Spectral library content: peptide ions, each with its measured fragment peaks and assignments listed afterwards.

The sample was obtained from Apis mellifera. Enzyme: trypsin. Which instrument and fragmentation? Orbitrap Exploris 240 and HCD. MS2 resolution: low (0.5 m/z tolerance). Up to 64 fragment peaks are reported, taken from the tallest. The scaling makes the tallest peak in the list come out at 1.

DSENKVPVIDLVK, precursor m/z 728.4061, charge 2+
129.19 (0.663) y1-H2O
130.21 (0.320)
136.18 (0.341)
147.17 (0.533) y1
157.16 (0.285)
169.22 (0.187)
171.23 (0.161)
175.15 (0.234) a2
183.22 (0.167)
185.23 (0.541)
197.20 (0.292)
199.17 (0.279)
203.12 (0.219) b2
211.23 (0.154)
226.22 (0.365)
228.25 (0.184) y2-H2O
229.18 (0.183)
243.21 (0.296)
244.13 (0.151)
246.23 (0.318) y2
280.20 (0.141)
282.19 (0.201)
286.16 (0.181)
300.25 (0.484)
310.24 (0.307)
314.17 (0.452) b3-H2O
324.28 (0.161)
328.28 (0.215)
332.19 (0.212) b3
337.23 (0.213)
342.29 (0.233) y3-NH3
355.13 (0.140)
359.27 (0.238) y3
383.22 (0.262)
397.27 (0.149)
401.29 (0.195)
405.29 (0.220)
421.34 (0.198)
425.29 (0.669)
426.28 (0.216)
441.39 (0.147)
446.22 (0.166) b4
474.32 (0.225) y4
510.31 (0.167)
512.31 (0.154)
518.40 (0.290)
520.39 (0.158)
538.40 (0.393)
539.28 (0.180)
557.20 (0.210) b5-NH3
617.51 (0.225)
637.42 (0.264)
655.36 (0.220) b6-H2O
656.30 (0.323) b6-NH3
673.37 (0.553) b6
674.31 (0.148) b6 iso1
699.51 (0.203)
783.56 (1.000) y7
784.48 (0.365) y7 iso1
829.61 (0.336)
882.63 (0.270) y8
883.63 (0.165) y8 iso1
926.64 (0.729)
927.67 (0.437)
Match confidence: very high, 99%